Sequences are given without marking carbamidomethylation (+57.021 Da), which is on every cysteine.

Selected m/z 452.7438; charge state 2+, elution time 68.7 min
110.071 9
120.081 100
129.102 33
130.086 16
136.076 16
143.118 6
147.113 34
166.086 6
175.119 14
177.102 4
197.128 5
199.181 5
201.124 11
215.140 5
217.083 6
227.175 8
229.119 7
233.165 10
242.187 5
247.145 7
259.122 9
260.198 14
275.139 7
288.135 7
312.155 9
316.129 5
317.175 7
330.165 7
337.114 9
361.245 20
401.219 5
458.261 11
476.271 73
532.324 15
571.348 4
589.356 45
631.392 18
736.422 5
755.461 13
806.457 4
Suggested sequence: (-17.03)-QGFLDTLK - 99%
Theoretical neutral mass: 903.4702 Da
Mass error: +3.2 ppm
Explained intensity: 71%
Cleavages seen: 6 of 7
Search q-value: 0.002
Peaks accounted for: 120.08 [imm F], 129.10 [y1-H2O], 130.09 [y1-NH3], 147.11 [y1], 197.13 [internal TL-H2O], 201.12 [internal LD-CO], 215.14 [internal TL], 217.08 [internal DT], 229.12 [internal LD], 242.19 [y2-H2O], 260.20 [y2], 288.14 [a3], 312.16 [internal LDT-H2O], 316.13 [b3], 330.17 [internal LDT], 361.25 [y3], 458.26 [y4-H2O], 476.27 [y4], 571.35 [y5-H2O], 589.36 [y5], 736.42 [y6]

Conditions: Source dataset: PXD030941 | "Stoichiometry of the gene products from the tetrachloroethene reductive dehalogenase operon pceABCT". The digest was prepared with trypsin. Instrument used: Orbitrap Exploris 480.